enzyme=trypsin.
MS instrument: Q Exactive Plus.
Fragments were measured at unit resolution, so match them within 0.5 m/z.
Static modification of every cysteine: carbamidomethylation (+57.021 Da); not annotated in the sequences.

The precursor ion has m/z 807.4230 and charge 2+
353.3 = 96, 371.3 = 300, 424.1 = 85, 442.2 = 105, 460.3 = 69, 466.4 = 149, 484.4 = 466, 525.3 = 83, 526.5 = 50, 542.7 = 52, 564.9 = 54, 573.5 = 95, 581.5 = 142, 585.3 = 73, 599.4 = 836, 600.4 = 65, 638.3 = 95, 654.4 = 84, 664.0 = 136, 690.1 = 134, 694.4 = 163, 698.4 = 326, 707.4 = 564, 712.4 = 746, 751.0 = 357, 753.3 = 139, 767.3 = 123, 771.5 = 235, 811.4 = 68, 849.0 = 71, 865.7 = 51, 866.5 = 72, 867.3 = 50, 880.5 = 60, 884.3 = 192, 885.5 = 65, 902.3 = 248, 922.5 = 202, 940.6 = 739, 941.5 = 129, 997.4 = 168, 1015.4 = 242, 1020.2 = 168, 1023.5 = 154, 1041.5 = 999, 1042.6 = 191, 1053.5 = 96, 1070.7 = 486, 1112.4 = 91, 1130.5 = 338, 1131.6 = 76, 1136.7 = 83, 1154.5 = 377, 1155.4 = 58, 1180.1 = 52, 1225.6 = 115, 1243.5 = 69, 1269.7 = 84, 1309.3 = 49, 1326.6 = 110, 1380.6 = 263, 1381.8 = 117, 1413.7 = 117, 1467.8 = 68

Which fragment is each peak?
- y3, 371.3
- b5-H2O, 442.2
- b5, 460.3
- y4, 484.4
- b6, 573.5
- y5, 599.4
- y5 isotope, 600.4
- y12^2+, 664.0
- y6-H2O, 694.4
- y13-H2O^2+, 698.4
- y13^2+, 707.4
- y6, 712.4
- y14^2+, 751.0
- y7, 811.4
- b9-H2O, 884.3
- b9-H2O isotope, 885.5
- b9, 902.3
- y8-H2O, 922.5
- y8, 940.6
- y8 isotope, 941.5
- b10-H2O, 997.4
- b10, 1015.4
- y9-H2O, 1023.5
- y9, 1041.5
- y9 isotope, 1042.6
- b11-H2O, 1112.4
- b11, 1130.5
- b11 isotope, 1131.6
- y10, 1154.5
- y10 isotope, 1155.4
- b12-H2O, 1225.6
- b12, 1243.5
- y11, 1269.7
- y12, 1326.6
- b13, 1380.6
- y13, 1413.7
- b14, 1467.8

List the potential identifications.
ISSGDLTEVIDIHSK, very high